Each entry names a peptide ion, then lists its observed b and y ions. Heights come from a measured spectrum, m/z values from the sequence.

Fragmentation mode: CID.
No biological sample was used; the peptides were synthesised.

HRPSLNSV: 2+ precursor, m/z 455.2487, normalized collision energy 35
205.1183	11	y2
239.6297	4	b4++
294.1673	51	b2
296.1717	1	b5++
319.1612	5	y3
353.1932	42	b6++
386.7192	2	y7++
391.2201	4	b3
396.7092	100	b7++
432.2453	17	y4
478.2521	2	b4
591.3362	10	b5
616.3301	51	y6
705.3791	15	b6
772.4312	4	y7
792.4111	4	b7

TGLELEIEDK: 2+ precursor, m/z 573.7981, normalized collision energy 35
262.1397	13	y2
272.1605	21	b3
373.7002	2	y6++
391.1823	18	y3
401.2031	31	b4
494.7635	35	y8++
504.2664	30	y4
514.2871	23	b5
523.2742	2	y9++
633.3090	59	y5
643.3297	17	b6
746.3931	100	y6
756.4138	16	b7
875.4357	99	y7
885.4564	15	b8
988.5197	22	y8
1000.4833	7	b9
1045.5411	7	y9

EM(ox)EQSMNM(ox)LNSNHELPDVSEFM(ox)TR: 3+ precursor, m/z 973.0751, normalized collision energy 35
406.1279	1	b3
423.2020	2	y3
534.1865	3	b4
549.2502	20	y9++
570.2704	9	y4
605.7922	5	y10++
621.2184	3	b5
670.3135	2	y11++
699.3130	7	y5
738.8430	46	y12++
752.2590	3	b6
786.3451	29	y6
795.8645	12	y13++
839.3805	32	y14++
854.3240	6	b14++
866.3019	10	b7
885.4135	22	y7
896.4020	48	y15++
910.8660	13	b15++
952.9440	28	y16++
959.3924	5	b16++
1000.4404	7	y8
1013.3373	5	b8
1016.9059	3	b17++
1026.4617	19	y17++
1066.4401	7	b18++
1083.4832	73	y18++
1097.4932	100	y9
1109.9561	22	b19++
1126.4214	4	b9
1149.0034	33	y19++
1174.4774	7	b20++
1192.5194	86	y20++
1210.5773	7	y10
1240.4642	2	b10
1248.0116	5	b21++
1256.5487	13	y21++
1321.5293	26	b22++
1327.4963	4	b11
1339.6199	3	y11
1441.5392	9	b12
1590.7217	2	y13

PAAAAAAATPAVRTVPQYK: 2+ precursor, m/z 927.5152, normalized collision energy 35
310.1761	5	y2
311.1714	11	b4
382.2085	10	b5
438.2347	3	y3
453.2456	18	b6
524.2827	24	b7
531.3087	3	y9++
535.2875	55	y4
579.8351	2	y10++
595.3198	15	b8
610.8409	2	b14++
630.3589	2	y11++
634.3559	4	y5
660.3751	3	b15++
665.8775	3	y12++
696.3675	15	b9
701.3961	3	y13++
735.4036	5	y6
736.9146	4	y14++
772.4332	11	y15++
793.4203	4	b10
807.9517	12	y16++
843.4703	12	y17++
854.4625	11	b18++
864.4574	8	b11
878.9888	6	y18++
891.5047	30	y7
963.5258	2	b12
990.5731	6	y8
1061.6102	2	y9
1119.6270	3	b13
1158.6630	100	y10
1220.6746	5	b14
1259.7107	52	y11
1319.7430	95	b15
1330.7478	47	y12
1401.7849	23	y13
1416.7958	1	b16
1472.8220	16	y14
1543.8591	4	y15
1544.8544	9	b17
1614.8962	1	y16
1707.9177	4	b18

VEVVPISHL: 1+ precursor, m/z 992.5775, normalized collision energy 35
328.1867	2	b3
356.1928	11	y3
427.2551	2	b4
566.3297	100	y5
637.3920	3	b6
665.3981	10	y6
724.4240	4	b7
764.4665	12	y7
861.4828	27	b8

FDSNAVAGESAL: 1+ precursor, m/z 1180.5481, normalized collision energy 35
535.2147	1	b5
547.2722	21	y6
634.2831	10	b6
646.3406	12	y7
705.3203	20	b7
717.3777	6	y8
762.3417	4	b8
831.4207	4	y9
891.3843	52	b9
918.4527	6	y10
978.4163	40	b10
1033.4796	3	y11
1049.4534	100	b11

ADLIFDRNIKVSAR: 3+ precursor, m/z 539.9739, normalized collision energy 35
300.1554	23	b3
333.1881	9	y3
413.2395	6	b4
432.2565	43	y4
472.2934	74	y8++
473.2431	37	b8++
529.7851	17	b9++
560.3079	26	b5
603.3411	100	y10++
643.3668	6	b11++
659.8831	46	y11++
675.3348	6	b6
716.4252	26	y12++
773.9387	26	y13++
945.4789	9	b8
1058.5629	11	b9

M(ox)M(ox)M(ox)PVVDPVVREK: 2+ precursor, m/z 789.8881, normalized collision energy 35
295.0781	2	b2
432.2565	2	y3
442.1135	5	b3
638.2347	5	b5
642.8527	5	y11++
716.8353	8	b12++
727.4461	100	y6
737.3030	8	b6
842.4730	10	y7
852.3300	40	b7
941.5414	5	y8
1137.6626	15	y10

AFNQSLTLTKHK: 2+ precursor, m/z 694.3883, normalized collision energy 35
284.1717	33	y2
333.1557	12	b3
364.2267	4	y6++
412.2667	17	y3
461.2143	12	b4
513.3143	46	y4
528.3140	8	y9++
548.2463	29	b5
585.3355	96	y10++
621.3355	33	b11++
626.3984	38	y5
658.8697	42	y11++
661.3304	29	b6
727.4461	75	y6
762.3781	4	b7
840.5302	67	y7
875.4622	17	b8
927.5622	100	y8
976.5098	17	b9
1055.6207	21	y9
1104.6047	17	b10
1169.6637	17	y10
1241.6637	8	b11

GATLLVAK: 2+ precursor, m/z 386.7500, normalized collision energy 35
129.0659	18	b2
147.1128	6	y1
218.1499	12	y2
230.1135	14	b3
317.2183	17	y3
322.7207	51	y6++
343.1976	12	b4
430.3024	27	y4
456.2816	24	b5
543.3865	26	y5
555.3501	13	b6
626.3872	12	b7
644.4341	100	y6

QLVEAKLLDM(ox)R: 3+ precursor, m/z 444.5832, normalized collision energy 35
175.1190	10	y1
242.1499	5	b2
322.1544	100	y2
332.1783	15	y5++
396.2258	25	y6++
431.7444	75	y7++
437.1813	15	y3
470.2609	10	b4
496.2657	55	y8++
505.7977	35	b9++
541.2980	5	b5
545.7999	55	y9++
550.2654	15	y4
663.3494	10	y5

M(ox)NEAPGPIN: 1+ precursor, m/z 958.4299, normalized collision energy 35
343.1976	2	y3
462.1653	4	b4
497.2718	100	y5
568.3090	14	y6
616.2396	2	b6
826.3763	28	b8

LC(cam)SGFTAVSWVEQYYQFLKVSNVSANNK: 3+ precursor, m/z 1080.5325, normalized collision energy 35
446.2358	2	y4
530.7909	1	y10++
533.2678	3	y5
565.2439	2	b5
632.3362	2	y6
660.8671	1	y12++
666.2916	2	b6
724.8964	2	y13++
737.3287	2	b7
746.3792	2	y7
806.4281	4	y14++
833.4112	5	y8
836.3971	5	b8
887.9598	3	y15++
923.4291	2	b9
932.4796	6	y9
951.9891	3	y16++
1016.5104	19	y17++
1060.5746	5	y10
1066.0446	13	y18++
1154.5590	1	b19++
1159.0842	23	y19++
1173.6586	2	y11
1202.6002	74	y20++
1204.0931	9	b20++
1208.5769	1	b11
1252.1344	9	y21++
1287.6530	32	y22++
1320.7271	2	y12
1338.1769	43	y23++
1354.1649	3	b23++
1411.7111	10	y24++
1440.2218	14	y25++
1448.7856	1	y13
1483.7378	100	y26++
1490.2209	2	b26++
1563.7531	1	y27++